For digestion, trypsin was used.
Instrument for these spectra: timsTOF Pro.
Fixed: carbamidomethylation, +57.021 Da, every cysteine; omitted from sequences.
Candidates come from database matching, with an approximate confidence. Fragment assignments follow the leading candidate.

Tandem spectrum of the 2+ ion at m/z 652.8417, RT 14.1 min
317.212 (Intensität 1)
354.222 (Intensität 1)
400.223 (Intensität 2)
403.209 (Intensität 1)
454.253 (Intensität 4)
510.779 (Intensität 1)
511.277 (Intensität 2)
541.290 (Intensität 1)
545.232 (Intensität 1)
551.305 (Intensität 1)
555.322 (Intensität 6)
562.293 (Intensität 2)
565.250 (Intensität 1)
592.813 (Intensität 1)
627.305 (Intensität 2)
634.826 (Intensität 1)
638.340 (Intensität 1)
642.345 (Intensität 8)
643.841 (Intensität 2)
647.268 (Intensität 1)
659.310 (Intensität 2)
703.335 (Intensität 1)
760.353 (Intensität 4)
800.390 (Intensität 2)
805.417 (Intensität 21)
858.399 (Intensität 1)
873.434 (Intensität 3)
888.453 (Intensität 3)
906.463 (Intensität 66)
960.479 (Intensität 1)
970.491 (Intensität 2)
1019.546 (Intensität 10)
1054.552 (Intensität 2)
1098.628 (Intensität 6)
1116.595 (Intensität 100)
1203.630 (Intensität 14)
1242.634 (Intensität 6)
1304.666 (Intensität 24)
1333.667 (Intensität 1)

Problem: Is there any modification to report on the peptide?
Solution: No, none.

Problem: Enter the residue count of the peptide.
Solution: 12 residues long.

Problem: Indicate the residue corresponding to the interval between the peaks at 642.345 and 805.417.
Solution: Observed difference: 163.072. Matching residue: tyrosine (Y). Residue mass: 163.063.

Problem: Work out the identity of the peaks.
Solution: 317.212 (y3), 555.322 (y5), 642.345 (y6), 805.417 (y7), 403.209 (y7^2), 906.463 (y8), 1019.546 (y9), 1116.595 (y10), 1203.630 (y11), 888.453 (y8-H2O), 643.841 (precursor-H2O^2)

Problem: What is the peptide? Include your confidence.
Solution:
1. TSPITYSTHGLK, near certain